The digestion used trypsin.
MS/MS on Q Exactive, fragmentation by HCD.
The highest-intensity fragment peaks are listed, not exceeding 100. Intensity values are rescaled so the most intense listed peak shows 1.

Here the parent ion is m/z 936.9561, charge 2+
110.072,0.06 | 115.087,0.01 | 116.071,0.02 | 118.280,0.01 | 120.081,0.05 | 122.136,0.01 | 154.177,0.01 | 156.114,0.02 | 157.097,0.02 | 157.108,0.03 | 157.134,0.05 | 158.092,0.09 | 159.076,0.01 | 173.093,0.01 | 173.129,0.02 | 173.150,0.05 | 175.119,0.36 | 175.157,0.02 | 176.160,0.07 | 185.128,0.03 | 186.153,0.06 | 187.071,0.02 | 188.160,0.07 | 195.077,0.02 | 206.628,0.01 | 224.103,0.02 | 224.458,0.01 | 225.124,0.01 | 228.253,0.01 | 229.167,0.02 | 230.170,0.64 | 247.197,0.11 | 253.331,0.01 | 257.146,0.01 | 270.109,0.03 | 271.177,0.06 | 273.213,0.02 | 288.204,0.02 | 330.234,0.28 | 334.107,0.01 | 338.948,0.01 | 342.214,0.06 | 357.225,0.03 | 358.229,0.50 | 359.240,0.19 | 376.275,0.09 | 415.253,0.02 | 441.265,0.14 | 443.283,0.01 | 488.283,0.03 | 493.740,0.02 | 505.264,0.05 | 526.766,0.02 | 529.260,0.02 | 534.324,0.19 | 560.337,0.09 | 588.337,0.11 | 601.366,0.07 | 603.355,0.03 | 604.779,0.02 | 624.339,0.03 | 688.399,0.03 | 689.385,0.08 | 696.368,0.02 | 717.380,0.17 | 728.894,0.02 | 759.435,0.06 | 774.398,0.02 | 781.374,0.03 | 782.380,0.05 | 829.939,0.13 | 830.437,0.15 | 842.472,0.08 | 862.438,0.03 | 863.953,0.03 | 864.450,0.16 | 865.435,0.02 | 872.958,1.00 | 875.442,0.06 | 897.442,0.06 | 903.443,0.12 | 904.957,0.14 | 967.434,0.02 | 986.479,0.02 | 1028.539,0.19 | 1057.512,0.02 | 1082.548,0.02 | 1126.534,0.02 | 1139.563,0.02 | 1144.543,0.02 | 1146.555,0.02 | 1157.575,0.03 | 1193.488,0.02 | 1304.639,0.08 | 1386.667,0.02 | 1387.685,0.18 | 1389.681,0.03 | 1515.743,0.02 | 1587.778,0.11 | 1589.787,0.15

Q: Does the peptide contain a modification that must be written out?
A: Yes (a TMT 6/10/11-plex tag on the N-terminus, oxidation on M2 and oxidation on M7).

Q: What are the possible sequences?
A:
1) [TMT6plex]-QM[Oxidation]FEGEM[Oxidation]ASLEALR, probability 99%

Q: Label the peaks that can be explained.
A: {"175.12": "y1 +R", "288.20": "y2 +L", "359.24": "y3 +A", "488.28": "y4 +E", "601.37": "y5 +L", "688.40": "y6 +S", "759.44": "y7 +A", "358.23": "b1 +[TMT6plex]-Q", "505.26": "b2 +M[Oxidation]", "781.37": "b4 +FE", "967.43": "b6 +GE", "157.11": "y1-H2O", "158.09": "y1-NH3", "271.18": "y2-NH3", "342.21": "y3-NH3", "842.47": "y8-CH4SO", "1028.54": "y10-CH4SO", "1157.58": "y11-CH4SO", "1304.64": "y12-CH4SO", "441.27": "b2-CH4SO", "588.34": "b3-CH4SO", "717.38": "b4-CH4SO", "774.40": "b5-CH4SO", "903.44": "b6-CH4SO", "330.23": "a1", "624.34": "a3", "904.96": "precursor-CH4SO++", "334.11": "GEM[Oxidation] internal", "120.08": "F immonium", "230.17": "intact tag"}